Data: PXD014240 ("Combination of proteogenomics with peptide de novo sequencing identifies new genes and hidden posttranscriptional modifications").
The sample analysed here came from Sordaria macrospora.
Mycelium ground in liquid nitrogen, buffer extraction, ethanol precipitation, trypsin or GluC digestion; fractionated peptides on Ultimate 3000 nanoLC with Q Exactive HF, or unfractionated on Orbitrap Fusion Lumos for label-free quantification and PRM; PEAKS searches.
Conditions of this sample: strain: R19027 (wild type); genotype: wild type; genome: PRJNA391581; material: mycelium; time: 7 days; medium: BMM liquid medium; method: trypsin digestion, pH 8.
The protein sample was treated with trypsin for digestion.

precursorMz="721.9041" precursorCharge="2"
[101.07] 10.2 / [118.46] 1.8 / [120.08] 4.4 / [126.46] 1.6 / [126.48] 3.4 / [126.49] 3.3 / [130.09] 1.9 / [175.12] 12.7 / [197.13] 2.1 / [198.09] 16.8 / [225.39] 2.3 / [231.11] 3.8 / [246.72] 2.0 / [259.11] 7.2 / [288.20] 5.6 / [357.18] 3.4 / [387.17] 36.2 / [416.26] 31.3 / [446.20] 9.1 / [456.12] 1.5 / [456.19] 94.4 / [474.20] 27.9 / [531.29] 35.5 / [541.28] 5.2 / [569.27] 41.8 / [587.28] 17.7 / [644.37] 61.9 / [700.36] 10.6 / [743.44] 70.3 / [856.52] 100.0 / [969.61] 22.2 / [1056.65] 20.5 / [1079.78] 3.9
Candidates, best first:
- (-17.03)-QFQSLLVLDQLR [confident, 99%]
Calculated mass: 1441.7929 Da
Error: +0.5 ppm
Share of listed intensity explained: 93%
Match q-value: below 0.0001
Taxon: Sordaria macrospora
Measured neutral mass: 1441.794 Da
Residues whose order the peaks leave open: Q1-F2
Fragment matches:
ion	m/z
immonium Q	101.07
immonium F	120.08
y1	175.12
a2	231.11
b2	259.11
y2	288.20
internal LDQ	357.18
b3	387.17
y3	416.26
a4	446.20
b4-H2O	456.19
b4	474.20
y4	531.29
b5-H2O	569.27
b5	587.28
y5	644.37
b6	700.36
y6	743.44
y7	856.52
y8	969.61
y9	1056.65